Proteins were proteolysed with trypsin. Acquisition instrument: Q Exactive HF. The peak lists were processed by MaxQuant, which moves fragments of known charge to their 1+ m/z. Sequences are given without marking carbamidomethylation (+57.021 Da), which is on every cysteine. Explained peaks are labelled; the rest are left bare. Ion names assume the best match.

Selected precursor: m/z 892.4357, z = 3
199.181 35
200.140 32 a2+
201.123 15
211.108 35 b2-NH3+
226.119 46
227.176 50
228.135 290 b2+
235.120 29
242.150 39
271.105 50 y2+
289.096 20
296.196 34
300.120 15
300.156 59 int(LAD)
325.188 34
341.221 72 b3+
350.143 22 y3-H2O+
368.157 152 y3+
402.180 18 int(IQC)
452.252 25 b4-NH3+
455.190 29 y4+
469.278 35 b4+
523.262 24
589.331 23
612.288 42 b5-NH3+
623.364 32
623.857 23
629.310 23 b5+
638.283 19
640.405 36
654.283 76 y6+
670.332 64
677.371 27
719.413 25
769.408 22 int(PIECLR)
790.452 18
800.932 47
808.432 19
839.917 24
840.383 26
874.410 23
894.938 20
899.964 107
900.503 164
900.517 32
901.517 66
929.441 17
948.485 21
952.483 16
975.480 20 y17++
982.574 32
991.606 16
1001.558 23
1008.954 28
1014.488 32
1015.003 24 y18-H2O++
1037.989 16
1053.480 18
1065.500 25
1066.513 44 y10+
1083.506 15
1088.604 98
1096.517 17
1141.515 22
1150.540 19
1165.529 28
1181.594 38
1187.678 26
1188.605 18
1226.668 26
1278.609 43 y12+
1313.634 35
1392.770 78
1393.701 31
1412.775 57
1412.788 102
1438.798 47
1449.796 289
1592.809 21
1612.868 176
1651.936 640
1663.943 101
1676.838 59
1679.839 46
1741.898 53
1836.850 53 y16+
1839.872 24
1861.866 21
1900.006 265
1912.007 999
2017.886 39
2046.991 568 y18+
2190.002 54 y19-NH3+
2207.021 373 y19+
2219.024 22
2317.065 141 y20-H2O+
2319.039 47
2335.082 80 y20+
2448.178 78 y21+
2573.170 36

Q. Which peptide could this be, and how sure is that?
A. LNIQCPIECLRPDLLADAQSPHD (99%)

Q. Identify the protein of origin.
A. Fibronectin 1a isoform X1 (fn1a, A0AC58GCT6), residues 2457 to 2479.

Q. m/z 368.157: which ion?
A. The peak at m/z 368.157 is y3+: the last 3 residues (PHD), charge 1+.

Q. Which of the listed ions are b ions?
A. b2, b3, b4 and b5.

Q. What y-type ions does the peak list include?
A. y2, y3, y4, y6, y10, y12, y16, y17, y18, y19, y20 and y21.